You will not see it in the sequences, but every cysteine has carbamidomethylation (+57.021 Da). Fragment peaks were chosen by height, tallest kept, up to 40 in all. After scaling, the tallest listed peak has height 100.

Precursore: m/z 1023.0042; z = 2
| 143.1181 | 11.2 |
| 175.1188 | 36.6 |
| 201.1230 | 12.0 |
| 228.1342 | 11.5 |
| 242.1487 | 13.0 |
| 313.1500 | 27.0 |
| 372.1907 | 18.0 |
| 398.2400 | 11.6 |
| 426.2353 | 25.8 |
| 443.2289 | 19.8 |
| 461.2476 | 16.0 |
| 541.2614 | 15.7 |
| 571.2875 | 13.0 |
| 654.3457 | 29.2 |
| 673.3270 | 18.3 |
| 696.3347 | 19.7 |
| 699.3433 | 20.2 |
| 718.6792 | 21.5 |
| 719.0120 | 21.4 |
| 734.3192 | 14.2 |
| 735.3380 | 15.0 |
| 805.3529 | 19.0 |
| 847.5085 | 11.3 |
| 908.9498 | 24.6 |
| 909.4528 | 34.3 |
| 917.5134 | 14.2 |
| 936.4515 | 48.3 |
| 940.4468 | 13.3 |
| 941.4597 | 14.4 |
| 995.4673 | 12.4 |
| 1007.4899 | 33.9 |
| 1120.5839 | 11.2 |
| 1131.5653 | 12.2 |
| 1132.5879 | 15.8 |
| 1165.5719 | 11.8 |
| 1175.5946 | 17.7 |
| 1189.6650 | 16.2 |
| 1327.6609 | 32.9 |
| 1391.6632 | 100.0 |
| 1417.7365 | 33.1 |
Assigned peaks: y1 +R (175.1188), y6 (735.3380), y8 +M(+15.99)L (995.4673), y10 +GL (1165.5719), y12 +PE (1391.6632), y12 2+ (696.3347), y16 2+ (908.9498), b5 (541.2614), b6 +L (654.3457), y12-CH4SO (1327.6609), a2 (201.1230), internal PTN (313.1500), internal LPTN (426.2353), y16 2+ isotope (909.4528)
Rank 1: DLPTNLPEGLM(+15.99)LGCITER
ID confidence: 90%
Modified residues: oxidation on M11; Intensity explained: 46%; Order not fixed by the main ion series: D1-L2, P3-N5, P7-E8, G9-L10, M11-L12, G13-E17

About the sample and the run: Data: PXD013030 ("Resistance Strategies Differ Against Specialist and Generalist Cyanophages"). Sample conditions: organism: Synechococcus; treatment: uninfected. Protease used: trypsin. For these measurements the instrument was Q Exactive and fragmentation was done by HCD.